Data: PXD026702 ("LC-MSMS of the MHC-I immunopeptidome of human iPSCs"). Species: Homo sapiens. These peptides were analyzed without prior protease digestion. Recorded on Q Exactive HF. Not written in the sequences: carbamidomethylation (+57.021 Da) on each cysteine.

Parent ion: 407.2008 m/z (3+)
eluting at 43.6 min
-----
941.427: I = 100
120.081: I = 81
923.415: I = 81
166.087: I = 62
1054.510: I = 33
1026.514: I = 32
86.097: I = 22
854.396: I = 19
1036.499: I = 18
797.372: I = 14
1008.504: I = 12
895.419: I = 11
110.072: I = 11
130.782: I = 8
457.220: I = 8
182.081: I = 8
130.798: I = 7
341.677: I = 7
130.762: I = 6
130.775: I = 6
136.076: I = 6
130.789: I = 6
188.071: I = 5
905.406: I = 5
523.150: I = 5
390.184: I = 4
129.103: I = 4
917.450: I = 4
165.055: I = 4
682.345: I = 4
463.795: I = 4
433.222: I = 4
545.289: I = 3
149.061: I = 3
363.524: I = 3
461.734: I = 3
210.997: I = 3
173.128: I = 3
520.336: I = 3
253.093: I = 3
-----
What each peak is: 166.087 [y1 +F] | 545.289 [b4] | 682.345 [b5 +H] | 341.677 [b5++] | 797.372 [b6 +D] | 854.396 [b7 +G] | 941.427 [b8 +S] | 1054.510 [b9 +L] | 390.184 [b6-H2O++] | 923.415 [b8-H2O] | 1036.499 [b9-H2O] | 1026.514 [a9] | 253.093 [internal HD] | 86.097 [immonium L/I] | 110.072 [immonium H] | 120.081 [immonium F]
Suggested sequence: RKMEHDGSLF
Reliability: confident
Modifications: none
Cleavages seen: 6 of 9